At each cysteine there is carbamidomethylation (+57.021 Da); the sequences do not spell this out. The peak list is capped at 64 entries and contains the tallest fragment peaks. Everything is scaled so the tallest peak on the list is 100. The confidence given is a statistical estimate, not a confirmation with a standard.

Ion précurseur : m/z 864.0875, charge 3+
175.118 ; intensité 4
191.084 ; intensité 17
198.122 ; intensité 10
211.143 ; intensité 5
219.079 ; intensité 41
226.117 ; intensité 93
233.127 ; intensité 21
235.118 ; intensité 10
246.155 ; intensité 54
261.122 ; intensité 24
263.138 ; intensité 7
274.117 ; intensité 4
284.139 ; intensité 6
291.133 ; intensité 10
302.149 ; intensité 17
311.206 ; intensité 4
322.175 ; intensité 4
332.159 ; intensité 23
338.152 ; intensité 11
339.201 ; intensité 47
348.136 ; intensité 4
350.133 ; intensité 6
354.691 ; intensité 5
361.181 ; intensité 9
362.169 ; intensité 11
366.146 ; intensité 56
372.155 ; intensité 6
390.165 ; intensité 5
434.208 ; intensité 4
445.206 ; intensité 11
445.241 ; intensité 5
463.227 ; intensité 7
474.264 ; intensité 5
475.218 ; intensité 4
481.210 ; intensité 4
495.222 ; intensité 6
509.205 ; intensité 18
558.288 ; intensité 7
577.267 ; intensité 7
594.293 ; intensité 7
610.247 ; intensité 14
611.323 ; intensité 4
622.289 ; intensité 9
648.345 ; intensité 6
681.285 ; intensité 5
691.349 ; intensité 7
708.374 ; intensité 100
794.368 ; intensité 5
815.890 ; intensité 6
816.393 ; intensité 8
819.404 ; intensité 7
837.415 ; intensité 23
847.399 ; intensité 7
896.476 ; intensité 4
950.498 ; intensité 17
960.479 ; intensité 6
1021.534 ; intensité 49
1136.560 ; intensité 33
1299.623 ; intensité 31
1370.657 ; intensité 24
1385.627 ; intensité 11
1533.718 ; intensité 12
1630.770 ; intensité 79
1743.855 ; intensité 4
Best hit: M[Oxidation]AFE[Methyl]LPQLPYAYDALEPHIDAR
Reliability: 0.90
Alternative assignments: none found
Monoisotopic mass: 2589.2574 Da
Precursor error: -6.4 ppm
Explained intensity: 94%
Cleavages seen: 19 of 21
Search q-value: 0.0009
Source protein: Superoxide dismutase (Fjoh_1129, A5FKV6)
Location: 1-22
Observed mass: 2589.241 Da
Stretches of unproven order: M1-A2, P6-Q7
Assigned peaks: 708.374 y6; 226.117 internal PQ; 1630.770 y14; 366.146 b3; 246.155 y2; 1021.534 y9; 339.201 internal LPQ; 219.079 b2; 1136.560 y10; 1299.623 y11; 1370.657 y12; 261.122 internal PY; 837.415 y7; 332.159 internal PYA; 233.127 internal PY-CO; 509.205 b4; 191.084 a2; 302.149 b3-CH4SO; 950.498 y8; 610.247 internal PYAYD; 1533.718 y13; 338.152 a3; 362.169 internal AFE[Methyl]; 445.206 b4-CH4SO; 291.133 internal FE[Methyl]; 198.122 internal PQ-CO; 235.118 internal PH; 361.181 y3; 622.289 b5; 816.393 y14²⁺ isotope; 594.293 y5-NH3; 691.349 y6-NH3; 558.288 b5-CH4SO; 263.138 internal FE[Methyl]-CO; 847.399 b7; 463.227 internal PHID; 819.404 y7-H2O; 350.133 internal AYD; 960.479 b8; 815.890 y14²⁺; 495.222 internal PYAY; 474.264 y4; 211.143 internal LP; 354.691 y6²⁺; 445.241 internal LPYA; 681.285 internal PYAYDA; 1743.855 y15; 896.476 b8-CH4SO; 175.118 y1; 481.210 a4; 611.323 y5; 348.136 b3-H2O

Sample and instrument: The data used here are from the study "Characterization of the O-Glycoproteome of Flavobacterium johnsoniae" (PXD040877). Derived from Flavobacterium johnsoniae UW101. Experimental condition: strain: UW101; material: soluble fraction; extract: SDS-PAGE gel bands, trypsin digest. The digestion used trypsin. These spectra were measured on Orbitrap Fusion Lumos.